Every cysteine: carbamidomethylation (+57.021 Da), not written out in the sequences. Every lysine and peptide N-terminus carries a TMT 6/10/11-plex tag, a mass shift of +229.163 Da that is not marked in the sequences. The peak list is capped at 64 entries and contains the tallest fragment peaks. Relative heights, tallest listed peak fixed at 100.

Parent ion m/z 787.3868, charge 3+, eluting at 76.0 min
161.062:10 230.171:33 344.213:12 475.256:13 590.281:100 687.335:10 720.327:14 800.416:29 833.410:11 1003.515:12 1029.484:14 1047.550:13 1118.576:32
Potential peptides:
* NMDPLNDNVATLLNQSTDR [90%]
Chemical formula: C94[13C]4H163N28[15N]O36S
Calculated mass: 2359.1641 Da
Share of listed intensity explained: 93%
Backbone bonds with an ion: 10 of 18
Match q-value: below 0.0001
Protein match: Myosin-9 isoform X1 (myh9b, A0AC58J082)
Protein positions: 593-611
Organism: Danio rerio
Measured neutral mass: 2359.139 Da
Order not shown by the fragments: N6-D7, N8-V9, T11-L12, N14-R19
Peak labels: 230.17 = whole tag | 344.21 = b1 | 475.26 = b2 | 590.28 = b3 | 687.34 = b4 | 720.33 = y6 | 800.42 = b5 | 833.41 = y7 | 1029.48 = b7 | 1047.55 = y9 | 1118.58 = y10

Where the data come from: The specimen is from Danio rerio. Tissue homogenized in urea/thiourea/CHAPS/TEAB; TCEP reduction, iodoacetamide alkylation, overnight trypsin digestion; TMT-6plex labelling and pooling; nanoLC gradient 5–95% acetonitrile, data-dependent acquisition on Q Exactive. Sample details: material: testis; time: 21 days exposure. The digest was prepared with trypsin. Spectrometer: Q Exactive.